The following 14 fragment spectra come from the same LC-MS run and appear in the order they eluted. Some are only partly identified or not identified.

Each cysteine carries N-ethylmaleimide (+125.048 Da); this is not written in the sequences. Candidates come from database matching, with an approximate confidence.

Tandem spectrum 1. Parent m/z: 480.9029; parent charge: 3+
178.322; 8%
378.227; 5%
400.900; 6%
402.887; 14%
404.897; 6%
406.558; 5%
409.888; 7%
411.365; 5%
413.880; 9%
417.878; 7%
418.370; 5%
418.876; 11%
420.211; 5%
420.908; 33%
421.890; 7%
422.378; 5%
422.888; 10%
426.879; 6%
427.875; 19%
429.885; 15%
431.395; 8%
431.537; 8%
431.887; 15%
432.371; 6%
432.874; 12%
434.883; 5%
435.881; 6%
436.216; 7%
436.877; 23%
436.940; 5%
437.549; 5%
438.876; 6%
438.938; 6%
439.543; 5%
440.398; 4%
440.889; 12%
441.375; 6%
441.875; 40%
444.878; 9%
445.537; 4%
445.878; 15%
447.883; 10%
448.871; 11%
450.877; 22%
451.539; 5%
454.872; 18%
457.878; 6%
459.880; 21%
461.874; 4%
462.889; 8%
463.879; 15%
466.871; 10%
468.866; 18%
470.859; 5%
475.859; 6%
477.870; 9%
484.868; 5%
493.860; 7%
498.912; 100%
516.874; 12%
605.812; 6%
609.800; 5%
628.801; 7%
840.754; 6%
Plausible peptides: unassigned

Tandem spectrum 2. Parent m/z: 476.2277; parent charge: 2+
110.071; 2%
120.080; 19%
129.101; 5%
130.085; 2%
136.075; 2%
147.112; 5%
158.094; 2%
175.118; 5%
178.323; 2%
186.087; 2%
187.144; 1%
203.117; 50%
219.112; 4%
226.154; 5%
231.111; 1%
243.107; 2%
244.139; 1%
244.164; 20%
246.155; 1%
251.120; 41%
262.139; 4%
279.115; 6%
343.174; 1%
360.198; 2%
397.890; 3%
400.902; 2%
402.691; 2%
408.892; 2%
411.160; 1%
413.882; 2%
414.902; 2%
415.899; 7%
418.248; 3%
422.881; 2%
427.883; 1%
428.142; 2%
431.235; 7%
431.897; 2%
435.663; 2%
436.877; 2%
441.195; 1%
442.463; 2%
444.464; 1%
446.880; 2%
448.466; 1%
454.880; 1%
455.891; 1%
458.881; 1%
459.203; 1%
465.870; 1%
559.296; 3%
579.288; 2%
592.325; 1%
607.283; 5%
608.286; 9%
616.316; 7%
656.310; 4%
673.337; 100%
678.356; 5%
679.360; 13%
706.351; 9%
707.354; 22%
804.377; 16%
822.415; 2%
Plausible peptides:
#1 FMGGQANAR [99%]
Calculated monoisotopic mass: 950.4392 Da
Error: +1.7 ppm
Share of listed intensity explained: 50%
Fragment matches:
120.080  imm. F
158.094  y1-NH3
175.118  y1
186.087  GQ internal
243.107  GGQ internal
246.155  y2
251.120  a2
279.115  b2
343.174  y3-NH3
360.198  y3
402.691  y8^2
431.235  y4
559.296  y5
616.316  y6
656.310  y7-NH3
673.337  y7
804.377  y8

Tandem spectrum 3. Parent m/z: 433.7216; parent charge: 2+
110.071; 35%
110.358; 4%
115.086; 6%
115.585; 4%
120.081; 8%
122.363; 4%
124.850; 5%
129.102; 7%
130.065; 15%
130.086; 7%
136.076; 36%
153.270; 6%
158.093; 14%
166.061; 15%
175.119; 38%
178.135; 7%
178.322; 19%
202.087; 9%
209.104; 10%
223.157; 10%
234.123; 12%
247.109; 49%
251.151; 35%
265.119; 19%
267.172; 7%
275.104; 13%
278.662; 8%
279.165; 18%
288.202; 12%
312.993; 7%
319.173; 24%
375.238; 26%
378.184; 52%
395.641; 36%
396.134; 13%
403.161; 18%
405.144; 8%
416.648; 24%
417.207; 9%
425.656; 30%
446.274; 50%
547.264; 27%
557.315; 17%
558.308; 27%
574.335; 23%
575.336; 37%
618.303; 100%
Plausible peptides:
#1 EYQASLR [95%]
Calculated monoisotopic mass: 865.4294 Da
Error: -0.8 ppm
Share of listed intensity explained: 29%
Fragment matches:
136.076  imm. Y
158.093  y1-NH3
175.119  y1
265.119  a2
275.104  b2-H2O
278.662  y5-H2O^2
288.202  y2
375.238  y3
403.161  b3-H2O
446.274  y4
557.315  y5-NH3
574.335  y5

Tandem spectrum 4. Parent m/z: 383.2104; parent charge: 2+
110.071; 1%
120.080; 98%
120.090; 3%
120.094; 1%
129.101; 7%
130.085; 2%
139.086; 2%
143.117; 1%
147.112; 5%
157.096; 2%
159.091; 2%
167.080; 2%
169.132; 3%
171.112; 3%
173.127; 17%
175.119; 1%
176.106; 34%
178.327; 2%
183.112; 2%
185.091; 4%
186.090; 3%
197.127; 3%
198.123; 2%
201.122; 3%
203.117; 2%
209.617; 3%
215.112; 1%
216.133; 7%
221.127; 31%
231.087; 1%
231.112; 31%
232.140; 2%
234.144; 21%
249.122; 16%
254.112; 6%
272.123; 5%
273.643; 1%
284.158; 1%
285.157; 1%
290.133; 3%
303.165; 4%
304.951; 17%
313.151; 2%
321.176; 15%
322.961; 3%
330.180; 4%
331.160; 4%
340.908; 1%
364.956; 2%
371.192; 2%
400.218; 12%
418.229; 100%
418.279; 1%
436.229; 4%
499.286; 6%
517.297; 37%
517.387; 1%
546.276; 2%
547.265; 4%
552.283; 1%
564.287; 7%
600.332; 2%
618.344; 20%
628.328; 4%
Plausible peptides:
#1 FTVPSSK [98%]
Calculated monoisotopic mass: 764.4069 Da
Error: -0.8 ppm
Share of listed intensity explained: 79%
Fragment matches:
120.080  imm. F
129.101  y1-H2O
130.085  y1-NH3
147.112  y1
157.096  PS-CO internal
167.080  PS-H2O internal
169.132  VP-CO internal
173.127  TV-CO internal
183.112  TV-H2O internal
185.091  PS internal
197.127  VP internal
201.122  TV internal
209.617  y4^2
216.133  y2-H2O
221.127  a2
231.112  b2-H2O
234.144  y2
249.122  b2
254.112  PSS-H2O internal
272.123  PSS internal
284.158  VPS internal
303.165  y3-H2O
321.176  y3
330.180  b3-H2O
371.192  VPSS internal
400.218  y4-H2O
418.229  y4
499.286  y5-H2O
517.297  y5
600.332  y6-H2O
618.344  y6

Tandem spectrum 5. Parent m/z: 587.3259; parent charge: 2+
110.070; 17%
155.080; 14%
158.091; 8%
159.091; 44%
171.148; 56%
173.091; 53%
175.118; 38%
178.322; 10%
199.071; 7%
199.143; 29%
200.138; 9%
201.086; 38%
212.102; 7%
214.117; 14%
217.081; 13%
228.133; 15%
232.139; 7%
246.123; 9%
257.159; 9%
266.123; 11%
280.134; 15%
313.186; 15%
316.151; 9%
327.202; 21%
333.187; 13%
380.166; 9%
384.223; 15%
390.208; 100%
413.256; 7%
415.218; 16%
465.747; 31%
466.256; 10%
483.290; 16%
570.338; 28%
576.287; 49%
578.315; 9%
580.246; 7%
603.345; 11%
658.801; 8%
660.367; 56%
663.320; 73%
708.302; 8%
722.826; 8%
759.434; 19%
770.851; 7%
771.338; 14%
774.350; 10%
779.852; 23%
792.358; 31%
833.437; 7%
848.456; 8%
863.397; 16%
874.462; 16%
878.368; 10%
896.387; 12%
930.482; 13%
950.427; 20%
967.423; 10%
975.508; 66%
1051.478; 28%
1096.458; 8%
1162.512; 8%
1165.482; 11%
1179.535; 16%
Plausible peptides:
#1 VVTDVGGSGALAK [90%]
Calculated monoisotopic mass: 1172.6401 Da
Error: -2.4 ppm
Share of listed intensity explained: 24%
Fragment matches:
171.148  a2
199.143  b2
200.138  y2-H2O
214.117  VGG internal
313.186  GALA internal
316.151  VTD internal
415.218  b4
603.345  y7
660.367  y8
759.434  y9
874.462  y10
975.508  y11

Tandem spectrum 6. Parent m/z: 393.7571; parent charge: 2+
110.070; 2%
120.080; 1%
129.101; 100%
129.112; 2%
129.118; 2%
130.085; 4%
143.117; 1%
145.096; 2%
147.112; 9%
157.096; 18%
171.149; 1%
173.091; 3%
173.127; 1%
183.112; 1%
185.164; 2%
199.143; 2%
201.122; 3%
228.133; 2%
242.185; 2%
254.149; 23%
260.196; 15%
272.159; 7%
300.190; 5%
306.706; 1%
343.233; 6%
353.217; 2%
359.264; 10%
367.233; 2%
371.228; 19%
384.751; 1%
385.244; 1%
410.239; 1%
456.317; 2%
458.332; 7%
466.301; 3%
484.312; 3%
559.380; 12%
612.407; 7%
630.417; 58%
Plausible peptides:
#1 GVATVVIK [95%]
Calculated monoisotopic mass: 785.5011 Da
Error: -1.8 ppm
Share of listed intensity explained: 92%
Fragment matches:
129.101  a2
130.085  y1-NH3
145.096  AT-CO internal
147.112  y1
157.096  b2
171.149  VV-CO internal
173.091  AT internal
173.127  TV-CO internal
183.112  TV-H2O internal
199.143  VV internal
201.122  TV internal
228.133  b3
242.185  y2-H2O
254.149  VAT-H2O internal
260.196  y2
272.159  VAT internal
300.190  TVV internal
306.706  y6-H2O^2
359.264  y3
371.228  VATV internal
384.751  p-H2O^2
385.244  p-NH3^2
410.239  b5-H2O
458.332  y4
559.380  y5
612.407  y6-H2O
630.417  y6

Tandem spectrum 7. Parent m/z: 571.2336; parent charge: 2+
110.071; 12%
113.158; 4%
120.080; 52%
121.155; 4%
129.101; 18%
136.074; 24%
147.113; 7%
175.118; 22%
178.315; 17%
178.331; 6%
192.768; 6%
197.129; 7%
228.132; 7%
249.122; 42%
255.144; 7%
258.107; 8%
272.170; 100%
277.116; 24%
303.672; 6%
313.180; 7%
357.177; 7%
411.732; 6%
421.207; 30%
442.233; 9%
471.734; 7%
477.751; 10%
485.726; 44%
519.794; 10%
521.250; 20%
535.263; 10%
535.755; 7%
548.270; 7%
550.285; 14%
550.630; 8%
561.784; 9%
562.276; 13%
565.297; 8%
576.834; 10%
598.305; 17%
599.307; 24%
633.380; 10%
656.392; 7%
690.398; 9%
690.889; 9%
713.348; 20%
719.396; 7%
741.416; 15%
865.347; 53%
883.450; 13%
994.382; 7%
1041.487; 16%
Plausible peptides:
#1 FESYCDPR [55%]
Fragment matches:
120.080  imm. F
136.074  imm. Y
175.118  y1
249.122  a2
255.144  y2-NH3
272.170  y2
277.116  b2
865.347  y6
994.382  y7

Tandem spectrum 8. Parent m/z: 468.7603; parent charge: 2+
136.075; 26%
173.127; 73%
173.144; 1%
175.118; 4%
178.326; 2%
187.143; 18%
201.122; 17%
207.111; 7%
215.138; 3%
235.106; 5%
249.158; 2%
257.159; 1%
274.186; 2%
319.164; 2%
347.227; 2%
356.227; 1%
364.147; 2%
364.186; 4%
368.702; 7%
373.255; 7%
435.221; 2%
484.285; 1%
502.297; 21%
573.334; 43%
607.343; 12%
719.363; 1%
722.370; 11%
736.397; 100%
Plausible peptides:
#1 SLYAEVVR [95%]
Calculated monoisotopic mass: 935.5076 Da
Error: -1.7 ppm
Share of listed intensity explained: 86%
Fragment matches:
136.075  imm. Y
173.127  a2
175.118  y1
201.122  b2
207.111  YA-CO internal
235.106  YA internal
257.159  y2-NH3
274.186  y2
356.227  y3-NH3
364.147  YAE internal
364.186  b3
368.702  y6^2
373.255  y3
435.221  b4
484.285  y4-H2O
502.297  y4
573.334  y5
719.363  y6-NH3
736.397  y6

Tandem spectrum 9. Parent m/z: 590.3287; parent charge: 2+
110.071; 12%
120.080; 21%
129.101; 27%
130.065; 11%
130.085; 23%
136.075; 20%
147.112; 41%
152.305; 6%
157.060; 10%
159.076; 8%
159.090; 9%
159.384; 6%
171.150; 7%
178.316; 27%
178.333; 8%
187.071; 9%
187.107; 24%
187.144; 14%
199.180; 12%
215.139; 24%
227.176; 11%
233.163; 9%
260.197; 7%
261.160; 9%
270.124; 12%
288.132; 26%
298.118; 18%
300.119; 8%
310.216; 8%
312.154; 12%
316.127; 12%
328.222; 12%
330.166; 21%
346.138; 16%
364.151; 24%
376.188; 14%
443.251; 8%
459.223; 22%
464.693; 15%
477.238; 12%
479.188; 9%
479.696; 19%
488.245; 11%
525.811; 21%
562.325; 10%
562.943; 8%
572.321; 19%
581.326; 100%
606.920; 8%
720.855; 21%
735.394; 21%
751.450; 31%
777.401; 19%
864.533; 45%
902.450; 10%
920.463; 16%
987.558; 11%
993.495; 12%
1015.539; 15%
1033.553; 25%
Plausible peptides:
#1 EWLYRATLK [85%]
Calculated monoisotopic mass: 1178.6448 Da
Error: -1.6 ppm
Share of listed intensity explained: 47%
Fragment matches:
129.101  y1-H2O
130.085  y1-NH3
136.075  imm. Y
147.112  y1
159.090  imm. W
187.144  TL-CO internal
215.139  TL internal
260.197  y2
288.132  a2
298.118  b2-H2O
316.127  b2
525.811  y8^2
581.326  p-H2O^2
751.450  y6
864.533  y7
902.450  b7-H2O
920.463  b7
1015.539  b8-H2O
1033.553  b8

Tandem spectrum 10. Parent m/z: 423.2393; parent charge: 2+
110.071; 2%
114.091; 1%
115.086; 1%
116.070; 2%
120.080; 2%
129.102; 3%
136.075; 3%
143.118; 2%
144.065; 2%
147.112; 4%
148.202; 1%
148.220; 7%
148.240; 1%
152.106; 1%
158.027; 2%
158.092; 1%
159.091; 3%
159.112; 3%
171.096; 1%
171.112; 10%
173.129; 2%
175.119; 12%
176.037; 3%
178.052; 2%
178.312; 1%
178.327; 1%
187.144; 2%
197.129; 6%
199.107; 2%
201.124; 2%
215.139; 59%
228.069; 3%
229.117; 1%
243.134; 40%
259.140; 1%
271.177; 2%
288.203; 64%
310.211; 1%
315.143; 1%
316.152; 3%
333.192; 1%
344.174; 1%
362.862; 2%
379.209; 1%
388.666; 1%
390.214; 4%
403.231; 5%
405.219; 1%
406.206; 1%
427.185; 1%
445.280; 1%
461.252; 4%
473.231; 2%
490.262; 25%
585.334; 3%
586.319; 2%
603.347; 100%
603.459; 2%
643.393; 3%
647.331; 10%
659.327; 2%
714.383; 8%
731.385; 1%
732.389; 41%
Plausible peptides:
#1 LELSDLR [98%]
Calculated monoisotopic mass: 844.4654 Da
Error: -1.6 ppm
Share of listed intensity explained: 77%
Fragment matches:
158.092  y1-NH3
173.129  LS-CO internal
175.119  y1
201.124  LS internal
215.139  a2
229.117  DL internal
243.134  b2
271.177  y2-NH3
288.203  y2
316.152  LSD internal
403.231  y3
473.231  y4-NH3
490.262  y4
585.334  y5-H2O
586.319  y5-NH3
603.347  y5
714.383  y6-H2O
732.389  y6

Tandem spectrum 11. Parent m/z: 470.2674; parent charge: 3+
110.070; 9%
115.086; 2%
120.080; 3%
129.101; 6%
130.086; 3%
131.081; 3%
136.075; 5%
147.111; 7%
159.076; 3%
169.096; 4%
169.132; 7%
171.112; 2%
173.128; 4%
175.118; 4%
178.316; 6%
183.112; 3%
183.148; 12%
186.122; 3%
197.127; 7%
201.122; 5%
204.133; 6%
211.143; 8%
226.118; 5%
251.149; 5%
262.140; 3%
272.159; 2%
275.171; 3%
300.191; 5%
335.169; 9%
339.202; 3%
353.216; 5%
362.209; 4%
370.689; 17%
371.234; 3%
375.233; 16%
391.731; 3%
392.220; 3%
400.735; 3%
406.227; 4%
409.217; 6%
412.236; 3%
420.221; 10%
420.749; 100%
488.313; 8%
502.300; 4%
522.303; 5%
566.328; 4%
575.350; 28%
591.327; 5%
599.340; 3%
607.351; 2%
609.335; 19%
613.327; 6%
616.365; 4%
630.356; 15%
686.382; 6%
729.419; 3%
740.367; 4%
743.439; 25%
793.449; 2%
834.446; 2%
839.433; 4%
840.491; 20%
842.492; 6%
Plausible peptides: no peptide assigned

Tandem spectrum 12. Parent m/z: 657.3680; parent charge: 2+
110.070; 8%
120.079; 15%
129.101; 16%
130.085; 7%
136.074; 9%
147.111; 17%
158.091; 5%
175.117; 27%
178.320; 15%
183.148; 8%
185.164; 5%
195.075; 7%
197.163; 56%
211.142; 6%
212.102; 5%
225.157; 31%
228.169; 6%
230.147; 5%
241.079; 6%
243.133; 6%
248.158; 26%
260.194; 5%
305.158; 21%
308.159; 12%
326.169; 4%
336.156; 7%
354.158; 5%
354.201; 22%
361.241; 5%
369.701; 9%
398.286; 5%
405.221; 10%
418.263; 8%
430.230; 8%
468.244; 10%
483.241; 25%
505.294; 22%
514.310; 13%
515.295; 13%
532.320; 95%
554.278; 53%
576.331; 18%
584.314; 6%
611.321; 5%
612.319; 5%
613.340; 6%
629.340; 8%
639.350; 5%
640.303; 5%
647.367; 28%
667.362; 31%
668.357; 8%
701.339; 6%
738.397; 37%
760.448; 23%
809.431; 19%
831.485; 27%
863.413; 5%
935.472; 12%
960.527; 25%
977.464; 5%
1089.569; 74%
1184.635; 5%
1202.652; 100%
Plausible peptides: not identified

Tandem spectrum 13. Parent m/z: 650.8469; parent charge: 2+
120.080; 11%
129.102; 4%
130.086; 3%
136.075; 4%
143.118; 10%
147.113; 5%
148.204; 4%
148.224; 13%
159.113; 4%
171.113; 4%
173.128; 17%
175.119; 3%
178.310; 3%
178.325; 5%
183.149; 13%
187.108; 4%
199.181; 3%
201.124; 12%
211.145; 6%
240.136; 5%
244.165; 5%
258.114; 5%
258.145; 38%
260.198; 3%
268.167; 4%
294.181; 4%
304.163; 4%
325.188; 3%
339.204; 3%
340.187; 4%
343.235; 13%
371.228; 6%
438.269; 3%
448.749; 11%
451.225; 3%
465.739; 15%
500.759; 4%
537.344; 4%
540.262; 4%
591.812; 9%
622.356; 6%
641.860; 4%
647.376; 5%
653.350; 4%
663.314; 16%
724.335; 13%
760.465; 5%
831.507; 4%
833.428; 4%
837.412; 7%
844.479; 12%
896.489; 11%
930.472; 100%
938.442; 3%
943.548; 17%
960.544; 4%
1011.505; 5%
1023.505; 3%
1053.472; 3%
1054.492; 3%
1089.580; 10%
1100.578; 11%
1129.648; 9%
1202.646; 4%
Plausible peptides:
#1 SIGLPGLPFDER [90%]
Calculated monoisotopic mass: 1299.6823 Da
Error: -2.3 ppm
Share of listed intensity explained: 55%
Fragment matches:
120.080  imm. F
143.118  IG-CO internal
171.113  IG internal
173.128  a2
175.119  y1
183.149  LP-CO internal
201.124  b2
211.145  LP internal
240.136  b3-H2O
258.145  b3
268.167  GLP internal
304.163  y2
325.188  GLPG internal
343.235  a4
371.228  b4
465.739  y8^2
663.314  y5
833.428  y7
930.472  y8
1100.578  y10

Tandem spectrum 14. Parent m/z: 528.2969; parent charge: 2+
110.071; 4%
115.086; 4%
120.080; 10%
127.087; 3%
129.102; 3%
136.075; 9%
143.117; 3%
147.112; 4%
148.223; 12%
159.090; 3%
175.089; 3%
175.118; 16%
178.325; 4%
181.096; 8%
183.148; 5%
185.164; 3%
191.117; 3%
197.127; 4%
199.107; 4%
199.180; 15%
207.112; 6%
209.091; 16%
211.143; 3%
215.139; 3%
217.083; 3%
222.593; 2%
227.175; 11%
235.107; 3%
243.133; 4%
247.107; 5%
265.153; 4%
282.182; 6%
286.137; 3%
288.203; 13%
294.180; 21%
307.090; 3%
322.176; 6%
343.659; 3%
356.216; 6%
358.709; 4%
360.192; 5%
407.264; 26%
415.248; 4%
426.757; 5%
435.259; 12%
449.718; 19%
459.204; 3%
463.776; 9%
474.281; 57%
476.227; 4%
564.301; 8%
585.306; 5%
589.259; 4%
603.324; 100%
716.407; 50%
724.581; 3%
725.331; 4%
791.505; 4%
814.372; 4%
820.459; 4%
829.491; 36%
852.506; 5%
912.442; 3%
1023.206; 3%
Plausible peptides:
#1 EPLLEWLR [99%]
Calculated monoisotopic mass: 1054.5811 Da
Error: -1.8 ppm
Share of listed intensity explained: 62%
Fragment matches:
159.090  imm. W
175.118  y1
183.148  PL-CO internal
199.107  a2
199.180  LL-CO internal
209.091  b2-H2O
211.143  PL internal
215.139  LE-CO internal
227.175  LL internal
243.133  LE internal
288.203  y2
322.176  b3-H2O
356.216  LLE internal
358.709  y5^2
415.248  y6^2
435.259  b4-H2O
463.776  y7^2
474.281  y3
564.301  b5-H2O
603.324  y4
716.407  y5
829.491  y6

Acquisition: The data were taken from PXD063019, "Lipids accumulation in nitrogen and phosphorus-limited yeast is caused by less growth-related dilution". Species in the dataset: Yarrowia lipolytica and Rhodotorula toruloides. Recorded for this sample: strain: IFO0880; material: cells; method: label-free data-dependent acquisition, Orbitrap Fusion Lumos. The digestion used trypsin. Fragmentation method: HCD.